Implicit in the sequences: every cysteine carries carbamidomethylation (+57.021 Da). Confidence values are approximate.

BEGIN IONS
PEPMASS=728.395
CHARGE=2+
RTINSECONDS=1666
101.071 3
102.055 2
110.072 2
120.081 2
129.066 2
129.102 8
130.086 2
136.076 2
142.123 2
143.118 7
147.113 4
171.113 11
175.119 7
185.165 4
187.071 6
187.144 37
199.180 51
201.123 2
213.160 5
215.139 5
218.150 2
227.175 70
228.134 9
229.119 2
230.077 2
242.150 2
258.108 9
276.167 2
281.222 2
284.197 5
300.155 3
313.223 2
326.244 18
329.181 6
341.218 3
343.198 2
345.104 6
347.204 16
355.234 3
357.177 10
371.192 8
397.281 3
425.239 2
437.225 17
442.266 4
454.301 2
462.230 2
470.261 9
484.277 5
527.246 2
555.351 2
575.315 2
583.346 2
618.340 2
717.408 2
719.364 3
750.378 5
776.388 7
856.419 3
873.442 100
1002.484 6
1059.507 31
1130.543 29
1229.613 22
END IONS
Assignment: IIVAGEPGGSIDATR, secure, 99%
PTMs: none; Calculated mass: 1454.7729 Da; From protein: Phenylacetate--CoA ligase (Cthe_2792, A3DJ62); Location: 216-230; Taxon: Acetivibrio thermocellus; Neutral mass: 1454.775 Da; Order taken from the database: G9-S10
Peaks accounted for:
175.119 y(1)
276.167 y(2)
347.204 y(3)
462.230 y(4)
575.315 y(5)
719.364 y(7)
776.388 y(8)
873.442 y(9)
437.225 y(9)^2+
1002.484 y(10)
1059.507 y(11)
1130.543 y(12)
1229.613 y(13)
227.175 b(2)
326.244 b(3)
397.281 b(4)
454.301 b(5)
583.346 b(6)
856.419 y(9)-NH3
199.180 a(2)
555.351 a(6)
101.071 internal AG-CO
129.066 internal AG
143.118 internal VA-CO
171.113 internal VA
185.165 internal IV-CO
187.071 internal GE
201.123 internal SI
213.160 internal IV
228.134 internal VAG
229.119 internal ID
258.108 internal AGE
284.197 internal IVA
300.155 internal IDA
341.218 internal IVAG
357.177 internal VAGE
527.246 internal PGGSID
102.055 immonium E

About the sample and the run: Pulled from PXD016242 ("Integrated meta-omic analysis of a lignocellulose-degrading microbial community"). Experimental condition: organism: SEM1b microbial consortium (Ruminiclostridium thermocellum, Coprothermobacter proteolyticus, Methanothermobacter thermautotrophicus and others); material: cells from culture; medium: spruce cellulose medium; time: 23 h. The enzyme used for digestion was trypsin. Instrument and fragmentation method: Q Exactive, HCD.